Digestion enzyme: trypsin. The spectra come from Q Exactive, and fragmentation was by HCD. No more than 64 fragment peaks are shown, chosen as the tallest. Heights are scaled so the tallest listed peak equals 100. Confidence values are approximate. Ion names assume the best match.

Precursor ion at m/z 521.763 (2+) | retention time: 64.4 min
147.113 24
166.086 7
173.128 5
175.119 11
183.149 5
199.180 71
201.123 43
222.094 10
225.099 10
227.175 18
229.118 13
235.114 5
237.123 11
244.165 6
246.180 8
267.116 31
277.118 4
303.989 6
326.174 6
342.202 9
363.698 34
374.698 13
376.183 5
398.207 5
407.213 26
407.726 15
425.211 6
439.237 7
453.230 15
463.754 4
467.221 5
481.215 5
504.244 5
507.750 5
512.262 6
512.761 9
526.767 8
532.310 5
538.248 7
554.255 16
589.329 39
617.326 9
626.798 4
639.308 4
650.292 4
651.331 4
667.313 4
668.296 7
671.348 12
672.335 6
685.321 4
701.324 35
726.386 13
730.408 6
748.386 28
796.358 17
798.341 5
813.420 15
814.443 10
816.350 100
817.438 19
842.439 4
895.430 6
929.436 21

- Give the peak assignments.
  y1 +R at 175.119, y3 +YE at 467.221, y4 +S at 554.255, y5 +F at 701.324, y6 +D at 816.350, y7 +L at 929.436, b2 +LL at 227.175, b3 +D at 342.202, y6-H2O at 798.341, a2 at 199.180, precursor-H2O²⁺ at 512.761

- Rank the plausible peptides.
  LLDFSYER [very strong]
Likely interfering peptide: LLSLLQNDK, 2+, precursor 522.31. Ions: y1 at 147.113, y3 at 376.183, y4 at 504.244, y5 at 617.326, y6 at 730.408, y7 at 817.438